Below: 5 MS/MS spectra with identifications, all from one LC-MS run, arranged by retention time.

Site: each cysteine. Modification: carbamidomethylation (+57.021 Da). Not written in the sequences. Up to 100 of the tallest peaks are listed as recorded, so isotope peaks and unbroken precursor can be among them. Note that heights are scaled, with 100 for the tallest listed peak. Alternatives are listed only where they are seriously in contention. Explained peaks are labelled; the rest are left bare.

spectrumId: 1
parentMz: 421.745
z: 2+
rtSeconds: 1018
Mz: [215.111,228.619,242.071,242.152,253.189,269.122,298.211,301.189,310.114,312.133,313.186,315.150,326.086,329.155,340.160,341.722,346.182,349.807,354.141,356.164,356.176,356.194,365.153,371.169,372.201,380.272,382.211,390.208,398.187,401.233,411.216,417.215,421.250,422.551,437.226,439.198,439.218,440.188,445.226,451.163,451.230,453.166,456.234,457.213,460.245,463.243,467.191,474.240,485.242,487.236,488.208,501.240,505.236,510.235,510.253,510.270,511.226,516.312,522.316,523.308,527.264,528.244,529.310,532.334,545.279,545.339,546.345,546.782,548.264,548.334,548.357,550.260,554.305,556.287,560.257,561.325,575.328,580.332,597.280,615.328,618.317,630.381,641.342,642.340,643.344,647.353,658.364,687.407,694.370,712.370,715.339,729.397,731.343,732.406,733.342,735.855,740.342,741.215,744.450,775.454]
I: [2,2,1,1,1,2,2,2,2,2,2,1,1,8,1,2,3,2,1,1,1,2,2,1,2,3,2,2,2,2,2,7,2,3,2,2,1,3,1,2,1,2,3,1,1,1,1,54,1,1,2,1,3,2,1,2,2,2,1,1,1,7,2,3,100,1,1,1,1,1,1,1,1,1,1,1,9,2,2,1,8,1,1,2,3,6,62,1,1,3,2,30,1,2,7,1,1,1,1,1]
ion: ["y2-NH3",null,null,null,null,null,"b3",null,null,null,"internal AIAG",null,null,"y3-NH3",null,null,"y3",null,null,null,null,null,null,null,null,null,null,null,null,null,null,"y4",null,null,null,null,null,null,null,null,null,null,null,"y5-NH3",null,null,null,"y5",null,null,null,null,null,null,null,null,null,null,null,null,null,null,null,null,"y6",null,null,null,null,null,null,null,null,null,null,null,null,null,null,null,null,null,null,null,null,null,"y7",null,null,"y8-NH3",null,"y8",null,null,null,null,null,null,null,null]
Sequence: IAIAGANGR
Conf.: high
Mods: none; From protein: 4-hydroxy-tetrahydrodipicolinate reductase (dapB, Q9A2L1); Protein positions: 7-15; Taxon: Caulobacter vibrioides; Measured neutral mass: 841.475 Da

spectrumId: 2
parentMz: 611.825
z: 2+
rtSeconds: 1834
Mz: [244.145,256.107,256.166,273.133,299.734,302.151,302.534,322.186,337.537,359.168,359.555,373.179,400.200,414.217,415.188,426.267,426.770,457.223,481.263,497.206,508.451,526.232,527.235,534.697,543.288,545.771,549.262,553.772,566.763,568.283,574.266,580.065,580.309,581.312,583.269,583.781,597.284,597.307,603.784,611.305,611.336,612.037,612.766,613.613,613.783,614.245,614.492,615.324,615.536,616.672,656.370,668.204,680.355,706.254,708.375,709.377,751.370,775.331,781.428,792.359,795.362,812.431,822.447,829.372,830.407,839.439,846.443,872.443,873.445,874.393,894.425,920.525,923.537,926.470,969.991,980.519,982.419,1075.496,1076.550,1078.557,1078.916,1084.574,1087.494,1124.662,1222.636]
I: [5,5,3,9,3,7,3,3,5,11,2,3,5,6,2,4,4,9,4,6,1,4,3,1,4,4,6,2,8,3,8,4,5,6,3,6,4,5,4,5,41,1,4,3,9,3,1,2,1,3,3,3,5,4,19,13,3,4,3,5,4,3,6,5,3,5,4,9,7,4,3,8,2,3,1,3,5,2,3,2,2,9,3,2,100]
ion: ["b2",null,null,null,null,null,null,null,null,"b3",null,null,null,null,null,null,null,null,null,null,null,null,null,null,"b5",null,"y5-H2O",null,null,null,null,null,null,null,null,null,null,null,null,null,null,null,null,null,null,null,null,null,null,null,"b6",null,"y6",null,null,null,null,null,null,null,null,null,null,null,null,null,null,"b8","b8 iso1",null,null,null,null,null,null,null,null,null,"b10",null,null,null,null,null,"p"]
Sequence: SRDALLTDFGK
Conf.: fairly high
Mods: none; From protein: Ribonucleoside-diphosphate reductase (CCNA_03607, A0A0H3CC10); Protein positions: 41-51; Taxon: Caulobacter vibrioides; Measured neutral mass: 1221.635 Da

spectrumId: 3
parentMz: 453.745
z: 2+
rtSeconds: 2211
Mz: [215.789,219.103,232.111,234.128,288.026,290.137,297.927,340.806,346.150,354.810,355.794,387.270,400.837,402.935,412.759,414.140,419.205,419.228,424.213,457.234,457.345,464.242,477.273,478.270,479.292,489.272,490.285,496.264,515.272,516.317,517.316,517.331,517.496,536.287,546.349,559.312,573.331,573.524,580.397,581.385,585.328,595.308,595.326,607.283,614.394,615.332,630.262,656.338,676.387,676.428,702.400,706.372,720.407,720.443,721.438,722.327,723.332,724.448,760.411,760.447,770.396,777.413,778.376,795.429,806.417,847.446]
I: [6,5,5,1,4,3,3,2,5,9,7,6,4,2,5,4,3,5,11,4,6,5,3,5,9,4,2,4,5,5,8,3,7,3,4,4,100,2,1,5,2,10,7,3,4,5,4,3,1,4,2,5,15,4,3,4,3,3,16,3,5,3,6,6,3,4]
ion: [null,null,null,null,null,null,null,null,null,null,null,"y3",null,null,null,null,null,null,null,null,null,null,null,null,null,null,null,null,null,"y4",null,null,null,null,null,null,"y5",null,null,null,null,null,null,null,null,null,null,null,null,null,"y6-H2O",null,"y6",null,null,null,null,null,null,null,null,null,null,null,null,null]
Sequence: WFGEIVR
Conf.: fairly high
Mods: none; From protein: TetR-family transcriptional regulator (CCNA_01608, A0A0H3C8I5); Protein positions: 195-201; Taxon: Caulobacter vibrioides; Measured neutral mass: 905.475 Da

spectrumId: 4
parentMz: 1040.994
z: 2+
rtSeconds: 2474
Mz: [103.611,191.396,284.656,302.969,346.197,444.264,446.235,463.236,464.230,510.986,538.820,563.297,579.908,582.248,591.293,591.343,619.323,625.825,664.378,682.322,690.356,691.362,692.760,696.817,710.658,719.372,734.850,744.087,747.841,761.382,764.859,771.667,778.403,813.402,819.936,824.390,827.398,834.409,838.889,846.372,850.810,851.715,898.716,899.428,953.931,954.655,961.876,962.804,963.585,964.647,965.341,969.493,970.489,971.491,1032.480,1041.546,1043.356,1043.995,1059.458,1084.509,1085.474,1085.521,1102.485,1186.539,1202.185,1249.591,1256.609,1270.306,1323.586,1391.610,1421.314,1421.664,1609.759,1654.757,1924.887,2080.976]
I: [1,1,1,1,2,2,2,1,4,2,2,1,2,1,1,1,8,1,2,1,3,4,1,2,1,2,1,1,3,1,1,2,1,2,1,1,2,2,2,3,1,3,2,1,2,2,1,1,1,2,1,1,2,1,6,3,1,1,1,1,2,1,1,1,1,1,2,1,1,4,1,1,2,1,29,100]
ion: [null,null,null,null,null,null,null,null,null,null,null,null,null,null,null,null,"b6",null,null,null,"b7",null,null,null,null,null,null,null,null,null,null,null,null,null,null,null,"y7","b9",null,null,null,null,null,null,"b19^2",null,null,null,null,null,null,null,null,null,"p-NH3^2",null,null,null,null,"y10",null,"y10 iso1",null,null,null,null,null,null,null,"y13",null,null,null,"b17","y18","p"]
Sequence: GVPFAFASGYGEAGLTEDHR
Conf.: fairly high
Mods: none; From protein: Single domain receiver protein MrrA (mrrA, A0A0H3CCE3); Protein positions: 77-96; Taxon: Caulobacter vibrioides; Measured neutral mass: 2079.973 Da

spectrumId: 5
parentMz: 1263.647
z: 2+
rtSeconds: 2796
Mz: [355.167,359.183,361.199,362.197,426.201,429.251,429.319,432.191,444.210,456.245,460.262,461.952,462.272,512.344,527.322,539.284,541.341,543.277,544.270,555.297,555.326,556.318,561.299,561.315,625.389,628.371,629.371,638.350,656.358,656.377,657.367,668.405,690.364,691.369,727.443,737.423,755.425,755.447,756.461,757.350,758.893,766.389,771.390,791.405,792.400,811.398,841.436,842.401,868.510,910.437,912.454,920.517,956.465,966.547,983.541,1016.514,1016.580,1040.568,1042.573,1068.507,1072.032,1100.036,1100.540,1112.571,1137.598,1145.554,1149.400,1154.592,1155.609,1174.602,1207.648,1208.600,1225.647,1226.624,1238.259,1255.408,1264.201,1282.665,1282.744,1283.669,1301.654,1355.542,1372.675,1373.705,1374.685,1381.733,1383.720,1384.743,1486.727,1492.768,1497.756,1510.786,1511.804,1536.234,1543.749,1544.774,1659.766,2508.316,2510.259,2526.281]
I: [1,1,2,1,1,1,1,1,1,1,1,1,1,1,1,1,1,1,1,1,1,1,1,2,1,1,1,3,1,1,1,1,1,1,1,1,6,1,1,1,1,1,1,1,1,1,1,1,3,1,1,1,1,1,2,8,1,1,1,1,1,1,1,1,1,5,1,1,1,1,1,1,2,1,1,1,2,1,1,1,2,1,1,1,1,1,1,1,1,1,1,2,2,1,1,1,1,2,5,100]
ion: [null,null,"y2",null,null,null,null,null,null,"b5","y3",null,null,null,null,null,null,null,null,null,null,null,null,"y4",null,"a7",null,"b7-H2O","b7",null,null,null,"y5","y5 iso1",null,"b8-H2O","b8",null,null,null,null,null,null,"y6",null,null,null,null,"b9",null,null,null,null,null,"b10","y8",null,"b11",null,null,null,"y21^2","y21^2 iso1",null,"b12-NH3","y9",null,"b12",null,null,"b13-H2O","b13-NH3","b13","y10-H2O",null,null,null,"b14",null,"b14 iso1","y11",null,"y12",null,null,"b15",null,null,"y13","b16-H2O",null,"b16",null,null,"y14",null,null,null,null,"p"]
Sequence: VLDGAVTVLDGNAGVEPQTETVWR
Conf.: fairly high
Mods: none; From protein: Elongation factor G (fusA, B8H414); Protein positions: 98-121; Taxon: Caulobacter vibrioides; Measured neutral mass: 2525.279 Da

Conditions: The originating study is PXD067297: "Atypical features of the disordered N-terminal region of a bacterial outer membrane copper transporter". Sample: Caulobacter vibrioides NA1000. Experimental condition: strain: NA1000; medium: PYE. Protease: trypsin. Instrument = timsTOF Pro.